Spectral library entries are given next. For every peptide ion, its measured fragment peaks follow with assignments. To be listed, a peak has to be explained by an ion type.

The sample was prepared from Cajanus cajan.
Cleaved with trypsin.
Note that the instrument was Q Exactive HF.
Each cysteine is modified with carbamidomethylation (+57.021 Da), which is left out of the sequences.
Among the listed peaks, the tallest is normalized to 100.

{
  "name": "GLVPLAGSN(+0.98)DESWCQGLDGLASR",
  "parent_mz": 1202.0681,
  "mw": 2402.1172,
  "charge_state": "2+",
  "Mz": [143.118, 171.113, 175.119, 183.149, 211.144, 262.151, 270.181, 282.181, 333.187, 339.203, 367.235, 426.235, 446.272, 503.293, 541.262, 551.351, 618.322, 788.427, 916.486, 962.410, 1067.476, 1076.513, 1262.590, 1349.627, 1478.671, 1593.691, 1708.724, 1795.755, 1834.771, 1852.780, 1923.820, 2133.960],
  "h": [12, 13, 10, 45, 32, 13, 6, 31, 23, 15, 4, 10, 4, 100, 10, 4, 27, 35, 16, 11, 33, 44, 21, 33, 33, 34, 29, 18, 5, 49, 28, 21],
  "annotation": ["a2", "b2", "y1", "internal-PL-CO", "internal-PL", "y2", "b3", "internal-PLA", "y3", "internal-PLAG", "b4", "internal-PLAGS", "y4", "y5", "internal-PLAGSN(+0.98)", "b6", "y6", "y8", "y9", "y18++", "y20++", "y10", "y11", "y12", "y13", "y14", "y15", "y16", "y17-H2O", "y17", "y18", "y20"]
}
P(correct): 99%

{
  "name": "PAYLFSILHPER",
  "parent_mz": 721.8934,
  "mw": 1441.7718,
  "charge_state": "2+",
  "Mz": [136.076, 141.102, 158.092, 169.097, 175.119, 201.123, 235.107, 332.160, 401.214, 417.250, 445.244, 538.273, 651.357, 661.328, 764.440, 851.475, 998.541, 1111.625, 1274.691, 1345.718],
  "h": [35, 27, 4, 62, 27, 3, 4, 62, 34, 16, 18, 33, 21, 5, 23, 70, 100, 38, 34, 14],
  "annotation": ["Y immonium", "a2", "y1-NH3", "b2", "y1", "internal-SI", "internal-AY", "b3", "y3", "a4", "b4", "y4", "y5", "b6-H2O", "y6", "y7", "y8", "y9", "y10", "y11"]
}
P(correct): 99%

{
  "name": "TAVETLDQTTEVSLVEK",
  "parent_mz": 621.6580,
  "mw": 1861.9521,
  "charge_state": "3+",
  "Mz": [130.087, 143.118, 145.097, 147.113, 171.112, 173.092, 183.113, 185.092, 187.144, 201.124, 203.103, 213.087, 215.139, 229.118, 231.097, 244.092, 258.145, 272.160, 276.155, 282.180, 300.154, 300.190, 312.154, 330.166, 375.223, 401.201, 429.233, 484.239, 488.307, 502.249, 575.339, 597.325, 674.409, 730.361, 785.443, 803.451, 904.496, 1005.542, 1116.579],
  "h": [12, 8, 100, 22, 6, 73, 6, 20, 26, 32, 17, 23, 7, 39, 23, 7, 32, 23, 32, 6, 5, 6, 18, 23, 27, 18, 14, 18, 8, 9, 71, 6, 51, 7, 18, 45, 41, 19, 5],
  "annotation": ["y1-NH3", "internal-AV-CO", "a2", "y1", "internal-AV", "b2", "internal-SL-H2O", "internal-TT-H2O", "internal-TL-CO", "internal-SL", "internal-TT", "internal-ET-H2O", "internal-TL", "internal-VE", "internal-ET", "internal-DQ", "y2-H2O", "b3", "y2", "internal-VSL-H2O", "internal-AVE", "internal-VSL", "internal-VET-H2O", "internal-VET", "y3", "b4", "internal-EVSL", "b5-H2O", "y4", "b5", "y5", "b6-H2O", "y6", "b7", "y7-H2O", "y7", "y8", "y9", "y10-NH3"]
}
P(correct): 99%

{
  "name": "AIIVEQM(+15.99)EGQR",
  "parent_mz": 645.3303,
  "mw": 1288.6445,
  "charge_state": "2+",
  "Mz": [157.134, 175.119, 185.129, 185.165, 201.124, 213.160, 229.118, 298.213, 303.177, 360.199, 373.665, 397.281, 472.220, 489.243, 572.278, 636.277, 700.338, 746.322, 747.311, 764.336, 829.381, 875.370, 893.379, 928.449, 992.447, 1041.531, 1105.535],
  "h": [83, 28, 84, 32, 6, 12, 3, 37, 5, 35, 3, 6, 3, 19, 11, 21, 37, 6, 5, 33, 94, 6, 82, 100, 73, 54, 29],
  "annotation": ["a2", "y1", "b2", "internal-IV-CO", "internal-VE-CO", "internal-IV", "internal-VE", "b3", "y2", "y3", "y6-H2O++", "b4", "y4-NH3", "y4", "y5-CH4SO", "y5", "y6-CH4SO", "y6-H2O", "y6-NH3", "y6", "y7-CH4SO", "y7-H2O", "y7", "y8-CH4SO", "y8", "y9-CH4SO", "y9"]
}
P(correct): 99%